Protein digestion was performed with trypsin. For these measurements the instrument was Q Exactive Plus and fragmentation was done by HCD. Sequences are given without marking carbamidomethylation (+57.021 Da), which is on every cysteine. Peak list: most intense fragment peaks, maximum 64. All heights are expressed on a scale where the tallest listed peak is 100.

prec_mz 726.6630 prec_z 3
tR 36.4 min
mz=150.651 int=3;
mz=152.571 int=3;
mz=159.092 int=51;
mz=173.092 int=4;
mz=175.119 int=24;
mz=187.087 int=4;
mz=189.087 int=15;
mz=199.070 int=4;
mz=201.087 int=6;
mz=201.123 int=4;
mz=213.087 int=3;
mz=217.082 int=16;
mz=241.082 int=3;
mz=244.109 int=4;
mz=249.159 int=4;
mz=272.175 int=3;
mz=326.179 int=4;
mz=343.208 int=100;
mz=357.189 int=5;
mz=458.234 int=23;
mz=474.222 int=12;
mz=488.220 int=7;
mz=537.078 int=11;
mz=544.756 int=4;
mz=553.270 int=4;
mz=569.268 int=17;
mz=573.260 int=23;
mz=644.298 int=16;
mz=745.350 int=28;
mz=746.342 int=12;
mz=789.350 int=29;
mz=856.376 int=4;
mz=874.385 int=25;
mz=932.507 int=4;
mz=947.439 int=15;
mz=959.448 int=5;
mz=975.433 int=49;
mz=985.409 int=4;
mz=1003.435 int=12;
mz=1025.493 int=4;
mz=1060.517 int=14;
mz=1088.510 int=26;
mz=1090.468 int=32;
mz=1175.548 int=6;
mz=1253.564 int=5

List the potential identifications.
AERPDYGWLSEETADDPAR
How sure: confident

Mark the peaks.
175.119 is y1, 343.208 is y3, 458.234 is y4, 573.260 is y5, 644.298 is y6, 745.350 is y7, 874.385 is y8, 1003.435 is y9, 1090.468 is y10, 201.087 is b2, 357.189 is b3, 569.268 is b5, 789.350 is b7, 975.433 is b8, 488.220 is b8^2+, 1088.510 is b9, 544.756 is b9^2+, 1175.548 is b10, 326.179 is y3-NH3, 856.376 is y8-H2O, 985.409 is y9-H2O, 173.092 is a2, 947.439 is a8, 1060.517 is a9, 189.087 is int. SE-CO, 199.070 is int. SE-H2O, 201.123 is int. LS, 213.087 is int. PD, 217.082 is int. SE, 244.109 is int. GW, 159.092 is Imm-W

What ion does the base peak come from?
m/z 343.208: y3, the last 3 residues (PAR), charge 1+.

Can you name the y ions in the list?
y1, y3, y4, y5, y6, y7, y8, y9 and y10.

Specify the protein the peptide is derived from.
3'-phosphoadenosine-5'-phosphosulfate (PAPS) 3'-phosphatase family protein (CCNA_00310, A0A0H3C399), residues 54 to 72.

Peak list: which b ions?
b2, b3, b5, b7, b8, b9 and b10.